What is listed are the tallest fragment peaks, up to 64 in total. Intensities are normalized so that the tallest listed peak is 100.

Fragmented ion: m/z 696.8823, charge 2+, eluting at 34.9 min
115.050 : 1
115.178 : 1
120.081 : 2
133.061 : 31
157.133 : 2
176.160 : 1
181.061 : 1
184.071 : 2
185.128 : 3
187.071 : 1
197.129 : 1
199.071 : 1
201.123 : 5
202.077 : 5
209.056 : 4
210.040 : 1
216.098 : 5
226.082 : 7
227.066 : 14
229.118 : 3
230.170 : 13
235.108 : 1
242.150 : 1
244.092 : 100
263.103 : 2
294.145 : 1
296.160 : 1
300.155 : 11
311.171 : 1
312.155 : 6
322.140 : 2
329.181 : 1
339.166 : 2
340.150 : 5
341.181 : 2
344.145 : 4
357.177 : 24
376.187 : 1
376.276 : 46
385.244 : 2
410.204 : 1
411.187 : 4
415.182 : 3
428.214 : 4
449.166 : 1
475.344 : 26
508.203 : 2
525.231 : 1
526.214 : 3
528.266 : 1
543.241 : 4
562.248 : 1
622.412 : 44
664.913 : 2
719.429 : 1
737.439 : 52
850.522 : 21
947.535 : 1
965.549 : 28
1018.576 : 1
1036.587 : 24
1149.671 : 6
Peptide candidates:
- DQLADIDFVK(+229.16), high
Formula: C60[13C]4H102N13[15N]O20
Monoisotopic mass: 1391.7499 Da
Matched intensity: 87%
Backbone bonds with an ion: 8 of 9
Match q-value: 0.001
Measured neutral mass: 1391.750 Da
Ion assignments:
y1 376.276
y2 475.344
y3 622.412
y4 737.439
y5 850.522
y6 965.549
y7 1036.587
y8 1149.671
b2 244.092
b3 357.177
b4 428.214
b5 543.241
y4-H2O 719.429
y6-H2O 947.535
y7-H2O 1018.576
b2-H2O 226.082
b2-NH3 227.066
b3-H2O 339.166
b3-NH3 340.150
b4-H2O 410.204
b4-NH3 411.187
b5-H2O 525.231
b5-NH3 526.214
a2 216.098
a3 329.181
internal-LA-CO 157.133
internal-LA 185.128
internal-AD 187.071
internal-DI-CO 201.123
internal-DI 229.118
internal-DF-CO 235.108
internal-QL 242.150
internal-DF 263.103
internal-LAD 300.155
internal-DID 344.145
internal-IDF 376.187
internal-ADID 415.182
F immonium 120.081
intact tag 230.170

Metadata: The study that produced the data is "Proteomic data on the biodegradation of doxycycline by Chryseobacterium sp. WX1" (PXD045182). Taxon: Chryseobacterium sp. P567. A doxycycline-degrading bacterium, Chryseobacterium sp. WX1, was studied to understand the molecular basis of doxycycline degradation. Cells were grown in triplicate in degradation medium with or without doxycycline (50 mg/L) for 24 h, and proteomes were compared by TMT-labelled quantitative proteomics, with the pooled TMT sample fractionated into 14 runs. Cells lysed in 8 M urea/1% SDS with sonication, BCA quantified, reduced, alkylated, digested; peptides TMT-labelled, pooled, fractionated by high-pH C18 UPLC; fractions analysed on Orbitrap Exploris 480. Recorded for this sample: strain: WX1; material: cells; time: 24 h; medium: doxycycline degradation medium. Digested with trypsin. Spectra from Orbitrap Exploris 480, fragmentation method HCD.